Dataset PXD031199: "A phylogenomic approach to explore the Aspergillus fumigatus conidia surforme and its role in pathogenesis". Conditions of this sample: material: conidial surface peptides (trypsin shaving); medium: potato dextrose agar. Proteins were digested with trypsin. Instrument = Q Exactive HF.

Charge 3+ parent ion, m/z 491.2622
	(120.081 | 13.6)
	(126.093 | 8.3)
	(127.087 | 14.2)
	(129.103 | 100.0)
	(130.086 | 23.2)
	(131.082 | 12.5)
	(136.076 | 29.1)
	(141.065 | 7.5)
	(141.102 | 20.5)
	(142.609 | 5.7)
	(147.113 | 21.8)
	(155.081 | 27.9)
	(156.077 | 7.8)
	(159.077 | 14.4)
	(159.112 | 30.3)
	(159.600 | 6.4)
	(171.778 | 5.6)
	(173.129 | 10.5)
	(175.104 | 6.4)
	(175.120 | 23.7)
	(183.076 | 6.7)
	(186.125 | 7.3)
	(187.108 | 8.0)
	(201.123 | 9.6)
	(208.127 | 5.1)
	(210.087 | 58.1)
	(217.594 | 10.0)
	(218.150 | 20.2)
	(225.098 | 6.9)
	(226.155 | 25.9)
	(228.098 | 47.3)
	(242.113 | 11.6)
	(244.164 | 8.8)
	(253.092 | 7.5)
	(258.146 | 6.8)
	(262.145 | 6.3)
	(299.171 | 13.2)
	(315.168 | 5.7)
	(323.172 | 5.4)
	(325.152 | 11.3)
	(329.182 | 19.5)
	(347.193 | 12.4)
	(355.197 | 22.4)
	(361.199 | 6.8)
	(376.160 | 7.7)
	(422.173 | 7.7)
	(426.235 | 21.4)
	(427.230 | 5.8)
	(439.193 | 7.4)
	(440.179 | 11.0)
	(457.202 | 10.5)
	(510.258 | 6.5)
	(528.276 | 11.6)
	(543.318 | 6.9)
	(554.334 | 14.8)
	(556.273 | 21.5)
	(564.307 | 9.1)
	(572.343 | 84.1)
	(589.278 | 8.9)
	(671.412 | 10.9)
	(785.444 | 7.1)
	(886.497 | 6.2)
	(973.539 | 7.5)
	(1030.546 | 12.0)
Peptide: ASSVPGSTNVPKEAK (0.99)
PTMs: none
Molecular formula: C62H106N18O23
Mass error: -2.1 ppm
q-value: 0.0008
Observed mass: 1470.765 Da
Cleavage: one end was not made by the enzyme
Fragment assignments: 129.103 is y1-H2O; 572.343 is y5; 228.098 is b3-H2O; 130.086 is y1-NH3; 355.197 is int(PKE); 147.113 is y1; 556.273 is int(PGSTNV); 426.235 is int(PKEA); 218.150 is y2; 329.182 is y3-H2O; 554.334 is y5-H2O; 159.077 is b2; 131.082 is a2; 347.193 is y3; 1030.546 is y10; 242.113 is int(PGS); 671.412 is y6; 457.202 is int(PGSTN); 201.123 is y2-NH3; 564.307 is y11^2; 141.065 is b2-H2O; 973.539 is y9; 785.444 is y7; 886.497 is y8; 315.168 is int(TNV)